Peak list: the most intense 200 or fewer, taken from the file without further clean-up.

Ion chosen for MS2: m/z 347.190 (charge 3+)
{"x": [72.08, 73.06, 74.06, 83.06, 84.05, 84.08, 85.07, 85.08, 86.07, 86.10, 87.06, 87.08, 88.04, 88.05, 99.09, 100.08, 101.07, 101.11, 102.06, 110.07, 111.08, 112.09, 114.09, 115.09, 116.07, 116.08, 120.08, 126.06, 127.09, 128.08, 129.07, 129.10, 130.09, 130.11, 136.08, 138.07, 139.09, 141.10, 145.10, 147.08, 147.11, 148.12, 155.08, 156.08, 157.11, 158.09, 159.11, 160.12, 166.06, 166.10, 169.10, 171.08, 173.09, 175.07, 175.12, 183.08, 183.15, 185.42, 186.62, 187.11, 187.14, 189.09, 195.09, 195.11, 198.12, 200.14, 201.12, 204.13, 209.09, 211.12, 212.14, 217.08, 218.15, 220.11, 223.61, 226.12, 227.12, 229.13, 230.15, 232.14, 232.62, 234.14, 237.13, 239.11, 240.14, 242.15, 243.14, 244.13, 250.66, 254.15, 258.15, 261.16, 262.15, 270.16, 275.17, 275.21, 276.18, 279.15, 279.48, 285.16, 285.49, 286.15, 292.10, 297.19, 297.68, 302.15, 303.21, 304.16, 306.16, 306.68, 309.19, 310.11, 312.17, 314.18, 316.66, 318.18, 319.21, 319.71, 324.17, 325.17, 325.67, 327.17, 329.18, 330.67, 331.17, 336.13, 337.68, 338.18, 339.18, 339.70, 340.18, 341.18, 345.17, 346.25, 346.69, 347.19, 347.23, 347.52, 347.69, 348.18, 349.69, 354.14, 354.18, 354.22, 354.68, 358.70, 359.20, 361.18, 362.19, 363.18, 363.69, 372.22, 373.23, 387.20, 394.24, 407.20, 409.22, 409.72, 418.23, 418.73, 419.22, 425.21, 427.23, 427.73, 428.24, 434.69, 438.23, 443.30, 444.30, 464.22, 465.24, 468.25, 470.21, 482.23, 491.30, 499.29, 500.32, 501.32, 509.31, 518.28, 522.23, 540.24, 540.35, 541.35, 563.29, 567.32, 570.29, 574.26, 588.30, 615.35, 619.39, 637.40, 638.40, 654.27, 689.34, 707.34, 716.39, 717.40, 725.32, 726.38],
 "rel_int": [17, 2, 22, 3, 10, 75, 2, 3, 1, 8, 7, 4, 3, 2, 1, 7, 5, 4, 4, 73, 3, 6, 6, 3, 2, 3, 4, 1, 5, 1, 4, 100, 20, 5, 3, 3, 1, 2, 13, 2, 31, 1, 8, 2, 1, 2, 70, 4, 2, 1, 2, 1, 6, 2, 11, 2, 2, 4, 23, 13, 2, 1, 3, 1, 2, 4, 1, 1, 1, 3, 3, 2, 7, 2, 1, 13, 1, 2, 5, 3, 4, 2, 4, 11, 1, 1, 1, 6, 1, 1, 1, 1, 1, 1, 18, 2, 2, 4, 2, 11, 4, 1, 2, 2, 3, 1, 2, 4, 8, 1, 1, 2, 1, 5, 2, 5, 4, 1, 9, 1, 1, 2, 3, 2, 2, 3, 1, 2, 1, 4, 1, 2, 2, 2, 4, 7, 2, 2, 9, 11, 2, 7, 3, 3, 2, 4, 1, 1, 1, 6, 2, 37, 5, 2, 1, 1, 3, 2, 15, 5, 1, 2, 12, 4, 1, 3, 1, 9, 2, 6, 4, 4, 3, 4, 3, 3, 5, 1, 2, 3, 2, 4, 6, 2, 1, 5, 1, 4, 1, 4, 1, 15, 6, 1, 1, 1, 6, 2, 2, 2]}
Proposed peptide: SVHTDKPGAK
Estimated probability: 0.99
PTMs: none
Calculated monoisotopic mass: 1038.5458 Da
Explained intensity: 65%
Bonds covered: 9 of 9
Source protein: Protein mono-ADP-ribosyltransferase PARP14 (PARP14, Q460N5)
Protein's organism: Homo sapiens
Precursor neutral mass: 1038.548 Da
Order not shown by the fragments: none
Peak identities: y1-H2O at 129.10 | K-NH3 immonium at 84.08 | H immonium at 110.07 | a2 at 159.11 | y4 at 372.22 | y1 at 147.11 | y4(2+) at 186.62 | y1(2+) at 74.06 | y1-NH3 at 130.09 | y3 at 275.17 | V immonium at 72.08 | y8-H2O(2+) at 418.23 | int. PGA at 226.12 | b2 at 187.11 | y8(2+) at 427.23 | int. HT at 239.11 | y8(3+) at 285.16 | b3 at 324.17 | int. PG at 155.08 | b3-H2O at 306.16 | prec(3+) at 347.19 | int. HTD at 354.14 | y2 at 218.15 | y7 at 716.39 | int. DK at 244.13 | y8-H2O(2+) M+1 at 418.73 | y4 M+1 at 373.23 | y1-H2O M+1 at 130.11 | y5 at 500.32 | int. PG-CO at 127.09 | int. GA-CO at 101.07 | y9(3+) at 318.18 | y7(2+) at 358.70 | int. VH at 237.13 | y6 at 615.35 | y8(3+) M+1 at 285.49 | a2 M+1 at 160.12 | y8(2+) M+1 at 427.73 | int. GA at 129.07 | y2-H2O at 200.14 | b5 at 540.24 | K immonium at 101.11 | int. HTD-H2O at 336.13 | D immonium at 88.04 | H immonium M+1 at 111.08 | int. HT-CO at 211.12 | K-NH3 immonium M+1 at 85.08 | int. TDK at 345.17 | y7 M+1 at 717.40 | b5-H2O at 522.23 | b2-H2O at 169.10 | y3 M+1 at 276.18 | int. VHT at 338.18 | int. TDK-H2O at 327.17 | b4 at 425.21 | y7-H2O(2+) at 349.69 | prec-H2O(3+) at 341.18 | int. TD at 217.08 | y5(2+) at 250.66 | y8-H2O(2+) M+2 at 419.22 | int. PGA M+1 at 227.12 | y2-NH3 at 201.12 | y1 M+1 at 148.12 | b3 M+1 at 325.17 | y3-NH3 at 258.15 | b6-H2O(2+) at 325.67 | int. TD-CO at 189.09 | y7(2+) M+1 at 359.20 | b4-H2O at 407.20 | y5-NH3(2+) at 242.15

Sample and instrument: The sample is from Homo sapiens. Cleavage enzyme: trypsin. Fragmented using HCD.